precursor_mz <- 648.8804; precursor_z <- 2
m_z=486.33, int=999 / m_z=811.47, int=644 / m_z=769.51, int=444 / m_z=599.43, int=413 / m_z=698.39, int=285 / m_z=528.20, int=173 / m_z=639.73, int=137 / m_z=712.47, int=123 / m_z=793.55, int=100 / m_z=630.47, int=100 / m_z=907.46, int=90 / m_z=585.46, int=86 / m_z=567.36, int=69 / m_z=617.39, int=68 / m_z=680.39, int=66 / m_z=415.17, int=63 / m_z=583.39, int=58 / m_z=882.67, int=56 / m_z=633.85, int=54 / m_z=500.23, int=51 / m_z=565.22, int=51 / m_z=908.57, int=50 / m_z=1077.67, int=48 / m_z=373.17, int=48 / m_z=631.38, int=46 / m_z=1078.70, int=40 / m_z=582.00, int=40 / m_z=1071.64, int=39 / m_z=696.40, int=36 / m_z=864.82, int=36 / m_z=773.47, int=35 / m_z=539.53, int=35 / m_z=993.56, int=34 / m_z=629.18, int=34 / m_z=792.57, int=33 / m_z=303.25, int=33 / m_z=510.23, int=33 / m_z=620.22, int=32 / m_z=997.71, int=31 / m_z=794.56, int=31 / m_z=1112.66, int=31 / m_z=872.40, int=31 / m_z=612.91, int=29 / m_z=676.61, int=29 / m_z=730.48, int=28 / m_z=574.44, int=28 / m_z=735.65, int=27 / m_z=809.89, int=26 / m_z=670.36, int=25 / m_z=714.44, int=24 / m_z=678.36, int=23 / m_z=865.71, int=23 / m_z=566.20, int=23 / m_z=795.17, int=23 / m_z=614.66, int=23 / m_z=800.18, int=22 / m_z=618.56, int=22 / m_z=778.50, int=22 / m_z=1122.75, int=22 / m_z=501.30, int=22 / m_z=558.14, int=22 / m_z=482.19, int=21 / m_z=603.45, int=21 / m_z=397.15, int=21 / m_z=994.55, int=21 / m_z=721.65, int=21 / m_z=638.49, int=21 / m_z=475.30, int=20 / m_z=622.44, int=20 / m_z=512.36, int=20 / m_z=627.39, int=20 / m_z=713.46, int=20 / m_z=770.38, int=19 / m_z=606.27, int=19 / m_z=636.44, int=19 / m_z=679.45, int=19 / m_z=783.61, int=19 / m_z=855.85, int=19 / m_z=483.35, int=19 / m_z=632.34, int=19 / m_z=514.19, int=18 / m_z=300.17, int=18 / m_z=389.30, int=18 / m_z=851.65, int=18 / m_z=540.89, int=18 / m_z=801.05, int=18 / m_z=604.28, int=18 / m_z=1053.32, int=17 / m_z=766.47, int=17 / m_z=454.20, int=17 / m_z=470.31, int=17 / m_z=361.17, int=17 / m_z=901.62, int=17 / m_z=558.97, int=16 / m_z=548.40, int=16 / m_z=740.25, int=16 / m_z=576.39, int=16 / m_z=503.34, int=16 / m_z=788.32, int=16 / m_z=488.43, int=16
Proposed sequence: ALDDLGLIPTLR, probability 99%
Modified residues: none
Formula: C58H101N15O18
Precursor mass error: +1.0 ppm
Share of listed intensity explained: 66%
Cleavages seen: 9 of 11
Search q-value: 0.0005
Protein match: Signal transduction histidine-protein kinase/phosphatase DegS (degS, P13799)
Residues whose order the peaks leave open: A1-L2, T10-L11
Matched peaks: 486.33 -> y4 | 811.47 -> b8 | 769.51 -> y7 | 599.43 -> y5 | 698.39 -> b7 | 528.20 -> b5 | 639.73 -> precursor-H2O++ | 712.47 -> y6 | 793.55 -> b8-H2O | 585.46 -> b6 | 567.36 -> b6-H2O | 680.39 -> b7-H2O | 415.17 -> b4 | 882.67 -> y8 | 500.23 -> a5 | 908.57 -> b9 | 510.23 -> b5-H2O | 997.71 -> y9 | 794.56 -> b8-H2O iso1 | 1112.66 -> y10 | 670.36 -> a7 | 1122.75 -> b11 | 397.15 -> b4-H2O | 713.46 -> y6 iso1 | 770.38 -> y7 iso1

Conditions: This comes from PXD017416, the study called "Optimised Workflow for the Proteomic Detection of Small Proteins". Sampled organism(s): Bacillus subtilis subsp. subtilis str. 168. It compares small protein enrichment on small-pore solid phase material, alternative proteases to trypsin (Lys-C, Arg-C, chymotrypsin) and a proteogenomic search database, and applies the protocol to cells grown under 14 conditions. Recorded for this sample: strain: 168 trp+; material: cells; extract: trypsin digest; method: LTQ Orbitrap Elite, CID. Enzyme used for proteolysis: trypsin. How were the ions fragmented? By CID. Expect fragment mass errors of up to 0.5 m/z.